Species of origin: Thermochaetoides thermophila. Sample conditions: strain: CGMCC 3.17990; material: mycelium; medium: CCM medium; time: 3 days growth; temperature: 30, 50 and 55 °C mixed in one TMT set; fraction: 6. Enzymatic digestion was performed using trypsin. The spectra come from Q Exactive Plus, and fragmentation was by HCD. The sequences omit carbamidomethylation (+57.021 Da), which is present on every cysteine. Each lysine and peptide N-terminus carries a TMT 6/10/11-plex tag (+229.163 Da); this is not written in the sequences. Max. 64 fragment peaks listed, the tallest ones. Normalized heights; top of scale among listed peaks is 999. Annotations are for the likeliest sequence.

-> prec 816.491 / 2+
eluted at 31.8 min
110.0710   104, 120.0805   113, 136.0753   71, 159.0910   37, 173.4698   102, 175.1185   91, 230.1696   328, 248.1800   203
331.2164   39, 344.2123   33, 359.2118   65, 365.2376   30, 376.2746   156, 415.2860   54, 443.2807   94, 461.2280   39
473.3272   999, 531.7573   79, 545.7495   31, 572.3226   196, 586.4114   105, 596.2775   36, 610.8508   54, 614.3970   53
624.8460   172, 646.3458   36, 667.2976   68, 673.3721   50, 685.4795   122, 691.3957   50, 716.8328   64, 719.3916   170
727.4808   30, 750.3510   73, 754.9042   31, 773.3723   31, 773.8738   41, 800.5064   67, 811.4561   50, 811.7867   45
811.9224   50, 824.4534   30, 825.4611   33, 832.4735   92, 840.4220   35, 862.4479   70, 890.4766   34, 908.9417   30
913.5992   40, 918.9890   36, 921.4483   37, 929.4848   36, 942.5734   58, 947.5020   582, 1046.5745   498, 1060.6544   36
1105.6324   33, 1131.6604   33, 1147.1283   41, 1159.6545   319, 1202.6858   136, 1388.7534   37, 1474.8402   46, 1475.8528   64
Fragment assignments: y1 +K 376.2746, y2 +P 473.3272, y3 +I 586.4114, y4 +V 685.4795, y5 +D 800.5064, y7 +FL 1060.6544, b2 +GG 344.2123, b3 +V 443.2807, b4 +E 572.3226, b5 +F 719.3916, b6 +L 832.4735, b7 +D 947.5020, b8 +V 1046.5745, b9 +I 1159.6545, b7-H2O 929.4848, a3 415.2860, a5 691.3957, a9 1131.6604, imm(F) 120.0805, intact tag 230.1696
Peptide: GGVEFLDVIPK
P(correct): 0.99
Other possibilities: none
PTMs: only the fixed ones
Chemical formula: C71[13C]8H128N14[15N]2O20
Calculated mass: 1630.9700 Da
Matched intensity: 62%
Backbone bonds with an ion: 9 of 10
Precursor neutral mass: 1630.967 Da
Order not shown by the fragments: G1-G2